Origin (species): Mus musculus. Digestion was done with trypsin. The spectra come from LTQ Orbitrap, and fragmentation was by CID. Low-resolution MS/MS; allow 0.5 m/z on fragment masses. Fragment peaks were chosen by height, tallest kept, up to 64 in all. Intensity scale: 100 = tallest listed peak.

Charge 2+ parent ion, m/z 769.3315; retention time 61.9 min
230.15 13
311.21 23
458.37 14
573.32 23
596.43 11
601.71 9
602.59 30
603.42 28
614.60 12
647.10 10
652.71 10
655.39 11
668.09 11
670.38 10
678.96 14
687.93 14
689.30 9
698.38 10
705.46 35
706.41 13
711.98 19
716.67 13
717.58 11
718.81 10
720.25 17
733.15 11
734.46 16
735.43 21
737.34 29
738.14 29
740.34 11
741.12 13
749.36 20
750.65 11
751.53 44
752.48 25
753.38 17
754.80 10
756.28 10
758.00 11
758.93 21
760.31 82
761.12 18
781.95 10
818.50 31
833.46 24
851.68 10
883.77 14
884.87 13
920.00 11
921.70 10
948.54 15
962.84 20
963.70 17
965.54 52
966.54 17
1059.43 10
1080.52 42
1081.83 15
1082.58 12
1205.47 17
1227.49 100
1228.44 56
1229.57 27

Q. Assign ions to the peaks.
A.
- 705.46: y6
- 818.50: y7
- 965.54: y8
- 1080.52: y9
- 1227.49: y10
- 614.60: y10^2
- 687.93: y11^2
- 311.21: b2
- 458.37: b3
- 573.32: b4
- 720.25: b5
- 833.46: b6
- 1205.47: b9
- 1059.43: b8-18
- 948.54: b7 or y8-17
- 760.31: precursor-18^2
- 706.41: y6 13C
- 966.54: y8 13C
- 1228.44: y10 13C

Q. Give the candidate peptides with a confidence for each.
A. YM(ox)FDFLDEQADK
Match confidence: 99%